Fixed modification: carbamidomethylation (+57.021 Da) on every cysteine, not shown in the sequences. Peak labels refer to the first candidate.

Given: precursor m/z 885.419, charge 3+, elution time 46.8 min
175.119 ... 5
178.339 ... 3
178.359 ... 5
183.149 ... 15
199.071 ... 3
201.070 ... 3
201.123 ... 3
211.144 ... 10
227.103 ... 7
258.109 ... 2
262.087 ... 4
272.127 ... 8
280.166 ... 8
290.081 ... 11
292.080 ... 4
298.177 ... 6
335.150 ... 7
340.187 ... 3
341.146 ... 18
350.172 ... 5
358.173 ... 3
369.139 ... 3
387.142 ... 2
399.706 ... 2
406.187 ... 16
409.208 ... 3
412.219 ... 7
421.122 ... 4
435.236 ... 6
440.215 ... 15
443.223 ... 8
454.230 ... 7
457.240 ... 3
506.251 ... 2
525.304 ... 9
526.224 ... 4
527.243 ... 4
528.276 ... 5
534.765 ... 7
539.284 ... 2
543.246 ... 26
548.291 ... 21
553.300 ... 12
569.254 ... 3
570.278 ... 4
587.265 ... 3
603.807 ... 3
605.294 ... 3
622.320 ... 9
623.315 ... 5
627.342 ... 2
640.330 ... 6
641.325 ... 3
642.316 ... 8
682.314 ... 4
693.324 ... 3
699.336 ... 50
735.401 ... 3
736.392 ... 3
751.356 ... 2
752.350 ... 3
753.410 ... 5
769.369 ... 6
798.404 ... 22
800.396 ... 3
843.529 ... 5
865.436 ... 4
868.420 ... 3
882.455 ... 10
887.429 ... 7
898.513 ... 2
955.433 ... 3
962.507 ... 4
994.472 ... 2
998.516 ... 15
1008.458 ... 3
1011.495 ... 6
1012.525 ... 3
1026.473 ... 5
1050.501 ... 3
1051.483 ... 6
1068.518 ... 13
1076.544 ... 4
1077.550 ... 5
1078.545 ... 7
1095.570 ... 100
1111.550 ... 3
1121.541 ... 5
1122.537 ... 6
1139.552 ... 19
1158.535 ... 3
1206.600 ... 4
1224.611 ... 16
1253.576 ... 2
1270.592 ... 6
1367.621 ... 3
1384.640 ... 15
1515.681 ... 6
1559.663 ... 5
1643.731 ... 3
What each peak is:
m/z 175.12: y1 +R
m/z 335.15: y2 +C
m/z 406.19: y3 +A
m/z 543.25: y4 +H
m/z 272.13: y4 2+
m/z 642.32: y5 +V
m/z 699.34: y6 +G
m/z 350.17: y6 2+
m/z 798.40: y7 +V
m/z 399.71: y7 2+
m/z 443.22: y8 2+ +S
m/z 998.52: y9 +L
m/z 1095.57: y10 +P
m/z 548.29: y10 2+
m/z 1224.61: y11 +E
m/z 1384.64: y12 +C
m/z 1515.68: y13 +M
m/z 1643.73: y15 +GA
m/z 1051.48: y19 2+
m/z 211.14: b2 +LP
m/z 340.19: b3 +E
m/z 454.23: b4 +N
m/z 553.30: b5 +V
m/z 640.33: b6 +S
m/z 753.41: b7 +L
m/z 882.46: b8 +E
m/z 1011.50: b9 +E
m/z 1068.52: b10 +G
m/z 1139.55: b11 +A
m/z 1270.59: b12 +M
m/z 1559.66: b14 +CE
m/z 526.22: y4-NH3
m/z 682.31: y6-NH3
m/z 868.42: y8-NH3
m/z 1077.55: y10-H2O
m/z 1078.55: y10-NH3
m/z 539.28: y10-H2O 2+
m/z 1206.60: y11-H2O
m/z 603.81: y11-H2O 2+
m/z 1367.62: y12-NH3
m/z 622.32: b6-H2O
m/z 735.40: b7-H2O
m/z 736.39: b7-NH3
m/z 865.44: b8-NH3
m/z 994.47: b9-NH3
m/z 1050.50: b10-H2O
m/z 1121.54: b11-H2O
m/z 1122.54: b11-NH3
m/z 1253.58: b12-NH3
m/z 183.15: a2
m/z 525.30: a5
m/z 201.12: int(SL)
m/z 227.10: int(PE)
m/z 258.11: int(EGA)
m/z 262.09: int(CE-CO)
m/z 280.17: int(PLS-H2O)
m/z 290.08: int(CE)
m/z 292.08: int(MC)
m/z 298.18: int(PLS)
m/z 341.15: int(PEN)
m/z 421.12: int(MCE)
m/z 440.22: int(PENV)
m/z 527.24: int(PENVS)
Putative peptide: LPENVSLEEGAMCEPLSVGVHACR, likely, 75%; else PLENVSLEEGAMCEPLSVGVHACR, long shot, 25%
Two adjacent residues could be the other way round.
Observed mass: 2653.235 Da

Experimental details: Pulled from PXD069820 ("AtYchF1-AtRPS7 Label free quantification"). Origin (species): Arabidopsis thaliana. Sample conditions: material: whole seedlings; time: 11 days old. Enzymatic digestion was performed using trypsin. Recorded with HCD fragmentation (instrument: Orbitrap Fusion Lumos).